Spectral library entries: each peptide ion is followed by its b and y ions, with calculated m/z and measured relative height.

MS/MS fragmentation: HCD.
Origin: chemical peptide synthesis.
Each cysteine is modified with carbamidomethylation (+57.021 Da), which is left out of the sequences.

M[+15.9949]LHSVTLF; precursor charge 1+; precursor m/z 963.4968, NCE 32
398.186|1000 b3
485.218|640 b4
584.286|340 b5
685.334|400 b6
703.377|350 y6
798.418|270 b7

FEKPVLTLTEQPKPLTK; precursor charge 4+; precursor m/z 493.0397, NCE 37
147.113|270 y1
248.160|300 y2
277.118|200 b2
342.226|40 y6^2
361.245|40 y3
405.213|50 b3
458.297|1000 y4
470.777|70 y8^2
502.266|50 b4
521.301|270 y9^2
522.315|30 y14^3
577.843|130 y10^2
586.392|90 y5
601.334|340 b5
628.366|90 y11^2
683.445|870 y6
684.909|20 y12^2
714.419|120 b6
811.504|60 y7
815.466|40 b7
940.546|180 y8
1041.594|270 y9
1154.678|50 y10
1255.726|30 y11

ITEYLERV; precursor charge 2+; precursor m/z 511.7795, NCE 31
215.139|200 b2
258.661|10 y4^2
274.187|100 y2
340.192|10 y5^2
344.182|30 b3
403.230|150 y3
507.245|20 b4
516.314|270 y4
679.377|640 y5
808.420|1000 y6
909.468|850 y7

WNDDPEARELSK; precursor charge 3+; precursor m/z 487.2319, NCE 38
147.113|377 y1
234.145|304 y2
347.229|87 y3
352.208|130 y6^2
416.730|29 y7^2
465.256|1000 y8^2
476.271|43 y4
632.373|72 y5
637.305|43 y11^2
703.410|362 y6
832.452|304 y7
929.505|623 y8
1044.532|58 y9

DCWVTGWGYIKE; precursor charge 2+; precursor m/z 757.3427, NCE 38
148.060|40 y1
276.065|1000 b2
276.155|500 y2
389.239|110 y3
462.144|180 b3
552.303|50 y4
561.213|10 b4
609.324|110 y5
795.404|40 y6
852.425|80 y7
953.473|130 y8
1052.541|60 y9
1238.620|30 y10

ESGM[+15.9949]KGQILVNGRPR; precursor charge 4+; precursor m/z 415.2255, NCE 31
175.119|70 y1
217.082|10 b2
243.151|20 y4^2
271.168|10 y7^3
272.172|60 y2
300.172|100 y5^2
349.706|510 y6^2
406.248|1000 y7^2
413.254|120 y11^3
462.266|50 y12^3
462.791|460 y8^2
481.273|120 y13^3
485.294|20 y4
510.284|70 y14^3
526.820|80 y9^2
555.331|350 y10^2
599.337|70 y5
619.378|120 y11^2
698.406|40 y6
811.490|10 y7

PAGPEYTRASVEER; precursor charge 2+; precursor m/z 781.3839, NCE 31
169.097|100 b2
175.119|500 y1
226.119|90 b3
304.162|1000 y2
433.204|30 y3
452.214|80 b5
474.249|20 y8^2
555.781|140 y9^2
619.305|40 y5
629.807|40 b12^2
668.828|70 y11^2
690.342|120 y6
694.328|40 b13^2
697.339|160 y12^2
732.857|100 y13^2
872.426|50 b8
1110.554|30 y9
1129.564|40 b11
1258.606|560 b12
1387.649|220 b13

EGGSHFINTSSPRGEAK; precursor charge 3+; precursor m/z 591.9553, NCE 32
147.113|385 y1
218.150|1000 y2
329.188|77 y6^2
372.704|77 y7^2
416.220|77 y8^2
466.743|154 y9^2
468.184|192 b5
523.765|308 y10^2
615.252|192 b6
653.841|654 y12^2
657.368|385 y6
714.337|154 b14^2
722.371|269 y13^2
728.336|192 b7
744.400|423 y7
765.887|77 y14^2
778.858|885 b15^2
794.397|77 y15^2
814.377|500 b16^2
822.908|154 y16^2
831.432|423 y8
842.379|154 b8
932.480|192 y9
943.427|77 b9
1046.522|231 y10
1159.607|77 y11

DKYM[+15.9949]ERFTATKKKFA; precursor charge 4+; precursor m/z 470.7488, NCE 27
237.123|34 y2
244.129|69 b2
491.934|69 y12^3
493.313|69 y4
546.289|1000 y13^3
548.624|34 b13^3
579.766|34 b9^2
588.987|69 y14^3
597.647|69 b14^3